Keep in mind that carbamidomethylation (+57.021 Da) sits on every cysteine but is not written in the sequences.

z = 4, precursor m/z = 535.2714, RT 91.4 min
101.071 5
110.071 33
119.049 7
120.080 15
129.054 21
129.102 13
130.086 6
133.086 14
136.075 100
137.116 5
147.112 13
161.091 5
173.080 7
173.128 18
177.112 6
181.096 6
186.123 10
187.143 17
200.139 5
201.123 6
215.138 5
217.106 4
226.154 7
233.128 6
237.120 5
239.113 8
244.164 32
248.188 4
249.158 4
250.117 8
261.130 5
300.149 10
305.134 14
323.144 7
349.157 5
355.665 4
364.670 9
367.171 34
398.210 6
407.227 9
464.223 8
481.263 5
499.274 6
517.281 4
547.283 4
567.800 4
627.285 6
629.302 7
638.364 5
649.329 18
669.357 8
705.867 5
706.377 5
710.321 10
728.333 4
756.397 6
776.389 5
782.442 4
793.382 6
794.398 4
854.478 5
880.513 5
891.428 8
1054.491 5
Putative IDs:
#1 HTQPYTIYTNHLYVYPK [99%]
Mass error: -3.2 ppm
Intensity explained: 58%
Bond coverage: 12 of 16
Organism: Homo sapiens
Neutral mass: 2137.056 Da
Residues the ladder does not order: H1-T2, T9-H11, Y13-V14
Peak labels:
101.071 5 Imm-Q
110.071 33 Imm-H
119.049 7 unknown
120.080 15 unknown
129.054 21 unknown
129.102 13 y1-18
130.086 6 y1-17
133.086 14 unknown
136.075 100 Imm-Y
137.116 5 unknown
147.112 13 y1
161.091 5 unknown
173.080 7 unknown
173.128 18 unknown
177.112 6 unknown
181.096 6 unknown
186.123 10 unknown
187.143 17 internal-TI-28
200.139 5 unknown
201.123 6 unknown
215.138 5 internal-TI
217.106 4 unknown
226.154 7 y2-18
233.128 6 unknown
237.120 5 unknown
239.113 8 b2
244.164 32 y2
248.188 4 unknown
249.158 4 unknown
250.117 8 unknown
261.130 5 unknown
300.149 10 unknown
305.134 14 unknown
323.144 7 unknown
349.157 5 b3-18
355.665 4 b6-18^2
364.670 9 b6^2
367.171 34 b3
398.210 6 unknown
407.227 9 y3
464.223 8 b4
481.263 5 unknown
499.274 6 unknown
517.281 4 unknown
547.283 4 unknown
567.800 4 y9^2
627.285 6 b5
629.302 7 unknown
638.364 5 unknown
649.329 18 y10^2
669.357 8 y5
705.867 5 y11^2
706.377 5 unknown
710.321 10 b6-18
728.333 4 b6
756.397 6 y12^2
776.389 5 unknown
782.442 4 y6
793.382 6 unknown
794.398 4 unknown
854.478 5 unknown
880.513 5 unknown
891.428 8 unknown
1054.491 5 unknown

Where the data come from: The specimen is from Homo sapiens. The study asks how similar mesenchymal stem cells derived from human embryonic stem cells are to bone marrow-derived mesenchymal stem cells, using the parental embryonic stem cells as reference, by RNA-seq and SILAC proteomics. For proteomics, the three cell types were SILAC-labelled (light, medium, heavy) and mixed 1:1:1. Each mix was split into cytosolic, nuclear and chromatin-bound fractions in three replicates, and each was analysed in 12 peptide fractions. Subcellular fractionation (cytosol, nucleus, chromatin); SILAC light/medium/heavy mixed 1:1:1; methanol/chloroform precipitation; Lys-C/trypsin digestion; peptide fractionation into 12 fractions; EASY nLC-II C18 100 min gradient; Q Exactive top-10 HCD DDA. The sample: material: cultured cells; method: SILAC triplex (light, medium, heavy), Q Exactive HCD DDA; mixed cell types: embryonic stem cells, embryonic stem cell-derived MSC, bone marrow-derived MSC; extract: chromatin-bound protein fraction; fraction: 11. Digestion was done with trypsin. Fragmentation technique: HCD.